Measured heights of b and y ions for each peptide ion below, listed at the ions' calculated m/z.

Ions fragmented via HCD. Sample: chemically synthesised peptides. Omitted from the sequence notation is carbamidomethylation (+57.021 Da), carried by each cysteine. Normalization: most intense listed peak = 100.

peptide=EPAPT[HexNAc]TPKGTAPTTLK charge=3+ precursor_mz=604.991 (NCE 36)
picco 147.113: 41.0 y1
picco 227.103: 6.0 b2
picco 260.197: 34.0 y2
picco 280.176: 2.0 y5++
picco 298.140: 2.0 b3
picco 361.245: 23.0 y3
picco 458.777: 5.0 y9++
picco 462.292: 5.0 y4
picco 507.303: 18.0 y10++
picco 557.827: 12.0 y11++
picco 559.345: 55.0 y5
picco 630.382: 13.0 y6
picco 731.430: 6.0 y7
picco 788.451: 39.0 y8
picco 916.546: 10.0 y9
picco 1013.599: 100.0 y10
picco 1114.647: 17.0 y11

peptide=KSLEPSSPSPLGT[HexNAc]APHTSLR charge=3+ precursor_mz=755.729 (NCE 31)
picco 175.119: 7.0 y1
picco 355.701: 21.0 y6++
picco 375.235: 4.0 y3
picco 457.235: 8.0 b9++
picco 458.261: 43.0 b4
picco 505.761: 7.0 b10++
picco 590.814: 7.0 b12++
picco 642.346: 5.0 b6
picco 676.862: 6.0 y11++
picco 710.394: 48.0 y6
picco 729.378: 28.0 b7
picco 781.432: 11.0 y7
picco 895.452: 22.0 b16++
picco 904.463: 15.0 y16++
picco 913.463: 100.0 b9
picco 1142.580: 24.0 y9
picco 1352.717: 7.0 y11

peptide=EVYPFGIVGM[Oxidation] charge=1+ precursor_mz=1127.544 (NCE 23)
picco 223.075: 2.0 y2
picco 322.143: 4.0 y3
picco 392.182: 1.0 b3
picco 435.227: 3.0 y4
picco 492.249: 10.0 y5
picco 636.303: 2.0 b5
picco 693.324: 7.0 b6
picco 736.370: 100.0 y7
picco 806.408: 48.0 b7
picco 899.433: 33.0 y8
picco 905.477: 49.0 b8
picco 962.498: 13.0 b9

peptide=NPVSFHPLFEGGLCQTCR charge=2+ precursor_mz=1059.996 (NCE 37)
picco 175.119: 5.0 y1
picco 212.103: 10.0 b2
picco 311.171: 20.0 b3
picco 335.150: 1.0 y2
picco 398.203: 8.0 b4
picco 436.197: 2.0 y3
picco 545.272: 2.0 b5
picco 564.256: 2.0 y4
picco 682.331: 11.0 b6
picco 719.334: 2.0 y12++
picco 724.286: 4.0 y5
picco 787.864: 1.0 y13++
picco 894.392: 3.0 y7
picco 951.414: 23.0 y8
picco 1002.975: 2.0 y17++
picco 1080.456: 12.0 y9
picco 1227.525: 16.0 y10
picco 1340.609: 9.0 y11
picco 1437.661: 100.0 y12
picco 1574.720: 10.0 y13
picco 1721.789: 1.0 y14
picco 1808.821: 5.0 y15

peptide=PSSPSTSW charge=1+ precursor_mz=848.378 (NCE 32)
picco 185.092: 18.0 b2
picco 205.097: 17.0 y1
picco 272.124: 26.0 b3
picco 292.129: 19.0 y2
picco 369.177: 5.0 b4
picco 393.177: 12.0 y3
picco 456.209: 14.0 b5
picco 480.209: 3.0 y4
picco 557.257: 9.0 b6
picco 577.262: 100.0 y5
picco 644.289: 10.0 b7
picco 664.294: 17.0 y6

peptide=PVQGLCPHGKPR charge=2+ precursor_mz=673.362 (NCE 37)
picco 175.119: 9.0 y1
picco 197.128: 32.0 b2
picco 272.172: 31.0 y2
picco 325.187: 22.0 b3
picco 346.204: 9.0 y6++
picco 382.208: 16.0 b4
picco 400.267: 8.0 y3
picco 426.219: 6.0 y7++
picco 457.288: 30.0 y4
picco 495.293: 5.0 b5
picco 511.272: 6.0 y9++
picco 575.301: 9.0 y10++
picco 594.347: 13.0 y5
picco 624.835: 8.0 y11++
picco 655.323: 3.0 b6
picco 691.400: 100.0 y6
picco 752.376: 2.0 b7
picco 851.430: 56.0 y7
picco 964.515: 21.0 y8
picco 1021.536: 91.0 y9
picco 1074.551: 3.0 b10
picco 1149.595: 58.0 y10
picco 1248.663: 12.0 y11

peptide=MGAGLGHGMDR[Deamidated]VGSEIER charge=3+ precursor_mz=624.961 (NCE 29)
picco 175.119: 8.0 y1
picco 189.069: 19.0 b2
picco 260.106: 7.0 b3
picco 304.162: 1.0 y2
picco 317.128: 2.0 b4
picco 317.164: 2.0 y5++
picco 395.209: 4.0 y7++
picco 417.246: 9.0 y3
picco 430.212: 2.0 b5
picco 464.194: 4.0 b10++
picco 542.737: 8.0 b11++
picco 546.288: 7.0 y4
picco 592.271: 1.0 b12++
picco 624.292: 9.0 b7
picco 625.296: 5.0 y11++
picco 633.320: 14.0 y5
picco 681.314: 1.0 b8
picco 690.342: 100.0 y6
picco 693.825: 3.0 y12++
picco 722.336: 7.0 y13++
picco 778.878: 2.0 y14++
picco 789.410: 28.0 y7
picco 807.389: 10.0 y15++
picco 812.354: 4.0 b9
picco 842.907: 12.0 y16++
picco 871.418: 39.0 y17++
picco 927.381: 7.0 b10
picco 1084.466: 6.0 b11
picco 1249.584: 2.0 y11

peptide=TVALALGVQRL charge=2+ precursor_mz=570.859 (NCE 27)
picco 201.123: 53.0 b2
picco 272.160: 58.0 b3
picco 288.203: 6.0 y2
picco 378.740: 2.0 y7++
picco 385.245: 17.0 b4
picco 416.262: 13.0 y3
picco 435.282: 2.0 y8++
picco 456.282: 22.0 b5
picco 470.801: 4.0 y9++
picco 505.311: 3.0 b10++
picco 515.330: 15.0 y4
picco 569.366: 6.0 b6
picco 572.352: 100.0 y5
picco 626.387: 3.0 b7
picco 685.436: 61.0 y6
picco 725.456: 1.0 b8
picco 756.473: 67.0 y7
picco 869.557: 25.0 y8
picco 940.594: 67.0 y9

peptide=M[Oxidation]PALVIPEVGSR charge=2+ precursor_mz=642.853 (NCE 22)
picco 175.119: 3.0 y1
picco 245.095: 36.0 b2
picco 316.133: 22.0 b3
picco 319.172: 3.0 y3
picco 418.241: 4.0 y4
picco 429.217: 48.0 b4
picco 520.809: 2.0 y10++
picco 528.285: 47.0 b5
picco 569.335: 5.0 y11++
picco 641.369: 42.0 b6
picco 644.336: 100.0 y6
picco 757.420: 64.0 y7
picco 856.489: 72.0 y8
picco 867.464: 5.0 b8
picco 966.533: 2.0 b9
picco 969.573: 36.0 y9
picco 1040.610: 20.0 y10
picco 1137.663: 9.0 y11